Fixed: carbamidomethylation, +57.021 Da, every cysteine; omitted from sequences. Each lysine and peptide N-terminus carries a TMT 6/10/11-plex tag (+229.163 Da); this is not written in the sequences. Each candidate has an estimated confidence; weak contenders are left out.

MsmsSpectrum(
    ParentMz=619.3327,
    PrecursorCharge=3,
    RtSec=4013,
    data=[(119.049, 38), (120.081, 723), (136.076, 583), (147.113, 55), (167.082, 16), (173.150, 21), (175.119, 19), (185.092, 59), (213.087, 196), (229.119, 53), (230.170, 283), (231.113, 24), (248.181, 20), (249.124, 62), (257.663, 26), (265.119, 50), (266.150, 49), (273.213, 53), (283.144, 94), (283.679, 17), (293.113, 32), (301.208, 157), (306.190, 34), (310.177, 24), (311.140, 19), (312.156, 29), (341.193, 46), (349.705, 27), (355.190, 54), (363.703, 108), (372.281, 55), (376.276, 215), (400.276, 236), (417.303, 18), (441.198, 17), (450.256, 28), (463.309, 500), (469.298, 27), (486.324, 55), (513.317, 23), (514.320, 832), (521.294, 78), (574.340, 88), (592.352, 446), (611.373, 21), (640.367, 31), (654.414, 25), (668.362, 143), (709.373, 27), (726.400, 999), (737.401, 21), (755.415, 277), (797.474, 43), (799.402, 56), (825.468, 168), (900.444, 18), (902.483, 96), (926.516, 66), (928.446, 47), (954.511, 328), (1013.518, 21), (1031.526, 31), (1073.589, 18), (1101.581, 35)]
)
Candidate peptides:
- AVNPDVEFYESK (prob. 0.99)
PTMs: only the fixed ones
Elemental formula: C79[13C]8H132N16[15N]2O26
Error: -0.4 ppm
Matched intensity: 86%
Cleavages seen: 11 of 11
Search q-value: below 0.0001
Observed mass: 1854.976 Da
Interpreted peaks: y1 at 376.28; y2 at 463.31; y3 at 592.35; y4 at 755.42; y5 at 902.48; y6 at 1031.53; b1 at 301.21; b2 at 400.28; b3 at 514.32; b4 at 611.37; b5 at 726.40; b6 at 825.47; b7 at 954.51; b8 at 1101.58; y3-H2O at 574.34; y4-H2O at 737.40; y6-H2O at 1013.52; b5-NH3 at 709.37; a1 at 273.21; a2 at 372.28; a3 at 486.32; a6 at 797.47; a7 at 926.52; a8 at 1073.59; int(PD-CO) at 185.09; int(PD) at 213.09; int(VE) at 229.12; int(YE-CO) at 265.12; int(FY-CO) at 283.14; int(YE) at 293.11; int(FY) at 311.14; int(PDV) at 312.16; int(PDVE) at 441.20; immonium F at 120.08; immonium Y at 136.08; whole tag at 230.17

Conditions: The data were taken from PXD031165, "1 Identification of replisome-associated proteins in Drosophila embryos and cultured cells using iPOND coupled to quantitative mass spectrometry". The origin of the sample is Drosophila melanogaster. Sample conditions: extract: iPOND streptavidin pull-down of EdU-labelled nascent chromatin; multiplexed conditions: EdU pulse and thymidine chase replicates. enzyme=trypsin. The method of fragmentation was HCD.